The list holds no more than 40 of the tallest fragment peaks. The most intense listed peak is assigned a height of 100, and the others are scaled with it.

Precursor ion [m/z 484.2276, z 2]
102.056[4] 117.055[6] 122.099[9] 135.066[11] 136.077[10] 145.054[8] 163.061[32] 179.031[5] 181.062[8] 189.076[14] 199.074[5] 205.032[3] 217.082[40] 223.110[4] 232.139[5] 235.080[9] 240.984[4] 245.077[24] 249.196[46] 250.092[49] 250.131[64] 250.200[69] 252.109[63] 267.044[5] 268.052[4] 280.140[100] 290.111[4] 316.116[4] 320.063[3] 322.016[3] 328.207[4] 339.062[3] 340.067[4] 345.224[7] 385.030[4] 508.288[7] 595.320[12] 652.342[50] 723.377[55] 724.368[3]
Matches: {"DEAGSYLGR": "99%"}
Chemical formula: C40H62N12O16
Theoretical neutral mass: 966.4407 Da
Error: -0.0 ppm
Explained intensity: 28%
Order not fixed by the main ion series: D1-E2, G8-R9
Peak assignments:
imm(E) 102.056
imm(Y) 136.077
a2 217.082
y2 232.139
b2 245.077
b3 316.116
y3 345.224
y4 508.288
y5 595.320
y6 652.342
y7 723.377

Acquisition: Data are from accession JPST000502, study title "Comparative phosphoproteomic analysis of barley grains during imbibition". Digested with trypsin. Instrument | TripleTOF 5600.